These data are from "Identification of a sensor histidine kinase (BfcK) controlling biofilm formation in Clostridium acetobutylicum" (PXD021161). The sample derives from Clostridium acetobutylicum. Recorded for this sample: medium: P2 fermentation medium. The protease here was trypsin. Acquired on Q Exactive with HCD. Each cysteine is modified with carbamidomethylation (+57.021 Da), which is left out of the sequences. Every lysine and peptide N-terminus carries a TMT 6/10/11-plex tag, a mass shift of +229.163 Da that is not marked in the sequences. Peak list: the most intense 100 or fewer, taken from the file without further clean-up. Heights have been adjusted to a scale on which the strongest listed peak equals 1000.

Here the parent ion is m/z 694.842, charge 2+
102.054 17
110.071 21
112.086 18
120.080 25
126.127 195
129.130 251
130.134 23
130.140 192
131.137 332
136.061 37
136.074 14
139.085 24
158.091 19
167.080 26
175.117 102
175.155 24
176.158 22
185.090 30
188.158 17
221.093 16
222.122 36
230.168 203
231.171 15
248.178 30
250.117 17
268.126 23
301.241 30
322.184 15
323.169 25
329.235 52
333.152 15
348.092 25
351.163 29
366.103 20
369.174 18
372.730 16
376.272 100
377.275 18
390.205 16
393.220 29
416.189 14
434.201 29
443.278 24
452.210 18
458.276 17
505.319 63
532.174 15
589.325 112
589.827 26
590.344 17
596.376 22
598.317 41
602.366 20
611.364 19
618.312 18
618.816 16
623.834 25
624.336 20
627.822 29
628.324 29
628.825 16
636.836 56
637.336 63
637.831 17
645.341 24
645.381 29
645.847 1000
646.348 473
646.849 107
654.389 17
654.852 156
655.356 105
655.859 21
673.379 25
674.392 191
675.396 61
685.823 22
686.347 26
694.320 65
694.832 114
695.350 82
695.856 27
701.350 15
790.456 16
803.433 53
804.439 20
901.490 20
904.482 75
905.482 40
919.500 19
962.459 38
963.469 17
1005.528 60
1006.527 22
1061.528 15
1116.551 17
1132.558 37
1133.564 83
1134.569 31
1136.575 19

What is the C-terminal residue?
R (arginine).

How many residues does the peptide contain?
Residue count: 9.

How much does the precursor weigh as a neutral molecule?
Computed: 1387.669 Da. Method: (m/z − 1.00728) × 2.

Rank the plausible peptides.
#1 VNFTVENT(+79.97)R, 0.85
#2 VNFT(+79.97)VENTR, 0.10
Positional isomers that this scan does not fully resolve.

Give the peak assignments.
102.054 -> imm. E, 112.086 -> imm. R-NH3, 120.080 -> imm. F, 126.127 -> reporter, 129.130 -> reporter, 130.134 -> reporter, 130.140 -> reporter, 131.137 -> reporter, 158.091 -> y1-NH3, 175.117 -> y1, 230.168 -> cleaved tag, 231.171 -> cleaved tag isotope, 301.241 -> a1, 329.235 -> b1, 443.278 -> b2, 590.344 -> b3, 645.847 -> parent-H3PO4 2+, 646.348 -> parent-H3PO4 2+ isotope, 646.849 -> parent-H3PO4 2+ 2nd isotope, 673.379 -> b4-H2O, 694.832 -> parent 2+, 701.350 -> y6-H3PO4, 790.456 -> b5, 901.490 -> b6-H2O, 919.500 -> b6, 962.459 -> y8-H3PO4, 963.469 -> y8-H3PO4 isotope